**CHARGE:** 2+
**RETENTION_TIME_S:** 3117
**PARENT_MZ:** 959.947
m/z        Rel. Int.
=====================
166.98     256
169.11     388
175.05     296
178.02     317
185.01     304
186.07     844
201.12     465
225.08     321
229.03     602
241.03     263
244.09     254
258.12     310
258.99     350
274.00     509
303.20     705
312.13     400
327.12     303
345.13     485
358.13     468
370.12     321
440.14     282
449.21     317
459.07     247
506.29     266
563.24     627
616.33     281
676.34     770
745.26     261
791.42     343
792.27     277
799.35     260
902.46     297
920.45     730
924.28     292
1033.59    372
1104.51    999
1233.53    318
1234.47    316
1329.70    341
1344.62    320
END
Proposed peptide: VEEEAQEALEDLGGSQSK
Match confidence: 99%
Elemental formula: C78H127N21O35 | Calculated mass: 1917.8803 Da | Matched intensity: 42% | Bonds covered: 11 of 17 | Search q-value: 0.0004 | Observed mass: 1917.879 Da | Residues whose order the peaks leave open: V1-E2, E4-Q6, S15-K18
Labelled peaks: a2 = 201.12, b2 = 229.03, b3 = 358.13, y4 = 449.21, a4 = 459.07, y5 = 506.29, y6 = 563.24, y7 = 676.34, y8 = 791.42, y9-18 = 902.46, y9 = 920.45, y10 = 1033.59, y11 = 1104.51, y12 = 1233.53

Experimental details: The digesting enzyme was trypsin. Fragmentation was done with HCD. The fragment scans are low resolution (about ±0.5 m/z).